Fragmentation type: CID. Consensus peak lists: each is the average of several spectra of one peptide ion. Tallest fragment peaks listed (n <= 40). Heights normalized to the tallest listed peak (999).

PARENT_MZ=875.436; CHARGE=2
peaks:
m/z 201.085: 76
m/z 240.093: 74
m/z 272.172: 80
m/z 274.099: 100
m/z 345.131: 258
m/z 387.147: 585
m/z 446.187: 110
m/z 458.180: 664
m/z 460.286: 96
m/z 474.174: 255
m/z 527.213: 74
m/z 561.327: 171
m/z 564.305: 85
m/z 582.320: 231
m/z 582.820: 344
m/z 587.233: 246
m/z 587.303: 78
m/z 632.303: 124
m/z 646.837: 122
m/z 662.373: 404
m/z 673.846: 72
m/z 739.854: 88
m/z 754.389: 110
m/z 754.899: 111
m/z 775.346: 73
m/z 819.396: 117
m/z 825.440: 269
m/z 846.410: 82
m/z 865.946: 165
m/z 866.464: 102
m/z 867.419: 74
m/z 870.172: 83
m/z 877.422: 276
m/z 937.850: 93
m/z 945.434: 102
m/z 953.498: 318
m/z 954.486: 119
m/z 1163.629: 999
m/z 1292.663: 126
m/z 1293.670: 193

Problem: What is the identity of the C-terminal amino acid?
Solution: Arginine, symbol R.

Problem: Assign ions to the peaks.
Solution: b2 (201.09), b3-18 (240.09), internal-SGE (274.10), internal-SGEA (345.13), b4 (387.15), b5 (458.18), y4 (460.29), y5 (561.33), y10^2 (582.32), b6 (587.23), y11^2 (646.84), y6 (662.37), y12-17^2 (673.85), y7 (825.44), y8 (953.50), y8 iso1 (954.49), y10 (1163.63), y11 (1292.66), y11 iso1 (1293.67)

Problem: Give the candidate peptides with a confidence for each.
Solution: [+42.0106]-ASGEAEPLQYTTTALR
Confidence: 0.99